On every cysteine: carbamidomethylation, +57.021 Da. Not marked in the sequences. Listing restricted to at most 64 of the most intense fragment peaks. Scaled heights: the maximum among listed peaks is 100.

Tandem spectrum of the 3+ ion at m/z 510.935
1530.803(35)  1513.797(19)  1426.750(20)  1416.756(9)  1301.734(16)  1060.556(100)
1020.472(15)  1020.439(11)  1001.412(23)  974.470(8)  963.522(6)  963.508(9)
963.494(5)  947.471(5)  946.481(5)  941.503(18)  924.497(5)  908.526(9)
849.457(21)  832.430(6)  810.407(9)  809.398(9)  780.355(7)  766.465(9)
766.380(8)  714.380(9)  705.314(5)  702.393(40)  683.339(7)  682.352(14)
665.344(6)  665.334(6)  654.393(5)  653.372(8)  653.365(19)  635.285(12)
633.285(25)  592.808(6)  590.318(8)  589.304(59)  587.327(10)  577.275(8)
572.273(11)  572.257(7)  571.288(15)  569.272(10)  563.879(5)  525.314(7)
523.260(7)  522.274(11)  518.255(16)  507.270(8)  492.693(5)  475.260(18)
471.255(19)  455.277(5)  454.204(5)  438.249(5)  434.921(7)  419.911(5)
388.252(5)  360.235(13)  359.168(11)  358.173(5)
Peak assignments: y(3) +KGR at 360.235; y(4) +D at 475.260; y(5) +N at 589.304; y(6) +L at 702.393; y(7) +F at 849.457; y(8) +N at 963.494; y(9) +P at 1060.556; y(10)^2 +L at 587.327; y(11) +K at 1301.734; y(12) +D at 1416.756; b(3) +NDK at 358.173; b(4) +L at 471.255; b(6) +PN at 682.352; y(5)-H2O at 571.288; y(5)-NH3 at 572.273; y(7)-NH3 at 832.430; y(8)-NH3 at 946.481; b(8)-H2O at 924.497; prec at 1530.803; int PNF at 359.168
Candidate: NDKLPNFLNDKGR
Certainty: 99%
PTMs: none
Molecular formula: C66H107N21O21
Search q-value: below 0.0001
Source protein: CHAP domain-containing protein (D1632_15870, A0A3M7L8V7)
Location: 48-60
Precursor neutral mass: 1529.783 Da

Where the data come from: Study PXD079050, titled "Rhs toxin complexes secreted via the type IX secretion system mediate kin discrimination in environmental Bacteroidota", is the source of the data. Species sampled: Chryseobacterium nematophagum. Protease used: trypsin. The instrument used was timsTOF HT.